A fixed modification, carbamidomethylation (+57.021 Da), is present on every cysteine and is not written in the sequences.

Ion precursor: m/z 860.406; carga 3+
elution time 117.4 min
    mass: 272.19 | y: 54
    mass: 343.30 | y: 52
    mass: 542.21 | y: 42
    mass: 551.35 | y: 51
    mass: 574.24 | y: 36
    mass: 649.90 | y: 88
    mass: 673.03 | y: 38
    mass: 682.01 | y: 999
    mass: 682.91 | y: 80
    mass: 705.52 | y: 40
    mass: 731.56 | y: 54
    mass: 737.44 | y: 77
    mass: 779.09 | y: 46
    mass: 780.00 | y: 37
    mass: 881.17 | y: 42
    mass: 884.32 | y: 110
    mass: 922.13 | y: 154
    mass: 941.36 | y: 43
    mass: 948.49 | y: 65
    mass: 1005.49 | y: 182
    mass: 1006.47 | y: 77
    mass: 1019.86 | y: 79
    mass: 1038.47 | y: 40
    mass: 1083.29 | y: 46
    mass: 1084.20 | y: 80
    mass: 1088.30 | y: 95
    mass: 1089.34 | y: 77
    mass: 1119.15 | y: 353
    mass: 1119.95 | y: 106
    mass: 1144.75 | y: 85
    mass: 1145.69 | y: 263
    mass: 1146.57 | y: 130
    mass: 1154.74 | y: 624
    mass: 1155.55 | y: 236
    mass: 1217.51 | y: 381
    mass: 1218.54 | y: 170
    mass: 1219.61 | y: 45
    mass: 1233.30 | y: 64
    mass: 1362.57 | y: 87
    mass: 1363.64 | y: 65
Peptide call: HEGNISVFGFEPM(ox)LGEGGYQAAPR
Certainty: 0.99
Formula: C114H167N31O36S; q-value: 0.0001; Precursor neutral mass: 2578.196 Da; Stretches of unproven order: H1-I5, S6-V7, P12-M13, Q20-A21, P23-R24
Labelled peaks: 272.19: y2 +PR, 343.30: y3 +A, 542.21: y5 +QA, 705.52: y6 +Y, 948.49: y9 +EGG, 1005.49: y10 +G, 1362.57: y13 +PM(ox)L, 682.01: y13^2+, 922.13: y17^2+, 551.35: b5, 884.32: b8 +SVF, 941.36: b9 +G, 1088.30: b10 +F, 1217.51: b11 +E, 731.56: b13^2+ +PM(ox), 881.17: b16^2+ +LGE, 1119.15: b21^2+, 1154.74: b22^2+ +A, 1145.69: b22-H2O^2+, 1006.47: y10 isotope, 1089.34: b10 isotope, 1218.54: b11 isotope, 1363.64: y13 isotope

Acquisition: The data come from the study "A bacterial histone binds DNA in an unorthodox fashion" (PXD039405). Sample conditions: organism: Bdellovibrio bacteriovorus; material: cells; extract: sucrose gradient top fraction (soluble cytosolic proteins); method: LTQ Orbitrap Velos, CID, 120 min stepped gradient. Digestion protease: trypsin. Fragmentation | CID. Fragment m/z values are accurate only to about 0.5.